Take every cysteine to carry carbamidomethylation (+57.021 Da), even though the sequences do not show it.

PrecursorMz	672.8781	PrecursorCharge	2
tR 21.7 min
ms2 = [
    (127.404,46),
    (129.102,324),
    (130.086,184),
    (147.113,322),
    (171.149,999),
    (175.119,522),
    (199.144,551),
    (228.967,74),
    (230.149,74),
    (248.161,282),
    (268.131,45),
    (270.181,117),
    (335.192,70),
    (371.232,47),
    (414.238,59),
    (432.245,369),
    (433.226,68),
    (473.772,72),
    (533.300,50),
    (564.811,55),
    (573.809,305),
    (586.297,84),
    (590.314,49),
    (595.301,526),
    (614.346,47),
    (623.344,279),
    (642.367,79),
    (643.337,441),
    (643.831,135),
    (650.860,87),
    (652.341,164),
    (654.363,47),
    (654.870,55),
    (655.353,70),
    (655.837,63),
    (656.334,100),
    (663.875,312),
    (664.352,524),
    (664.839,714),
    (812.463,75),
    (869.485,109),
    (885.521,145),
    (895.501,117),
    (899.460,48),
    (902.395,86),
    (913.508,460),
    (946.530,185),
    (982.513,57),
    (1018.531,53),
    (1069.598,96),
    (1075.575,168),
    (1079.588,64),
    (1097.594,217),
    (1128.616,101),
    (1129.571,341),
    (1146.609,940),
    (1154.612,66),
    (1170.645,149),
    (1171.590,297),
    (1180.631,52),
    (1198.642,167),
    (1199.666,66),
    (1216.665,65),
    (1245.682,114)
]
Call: VVAESRLGTPSTK
Posterior probability: 0.99
Formula: C57H101N17O20 | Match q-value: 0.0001 | Precursor neutral mass: 1343.742 Da
What each peak is: 147.113 -> y1, 248.161 -> y2, 335.192 -> y3, 432.245 -> y4, 590.314 -> y6, 946.530 -> y9, 473.772 -> y9^2+, 1075.575 -> y10, 1146.609 -> y11, 573.809 -> y11^2+, 1245.682 -> y12, 623.344 -> y12^2+, 199.144 -> b2, 270.181 -> b3, 812.463 -> b8, 913.508 -> b9, 1097.594 -> b11, 1198.642 -> b12, 129.102 -> y1-H2O, 130.086 -> y1-NH3, 230.149 -> y2-H2O, 414.238 -> y4-H2O, 895.501 -> b9-H2O, 1079.588 -> b11-H2O, 1180.631 -> b12-H2O, 171.149 -> a2, 885.521 -> a9, 1069.598 -> a11, 1170.645 -> a12, 663.875 -> prec-H2O^2+

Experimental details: Sample details: organism: Metallosphaera javensis; material: whole cells; treatment: none (host monoculture). For digestion, trypsin was used. Fragmentation by HCD; spectra measured on Orbitrap Exploris 480.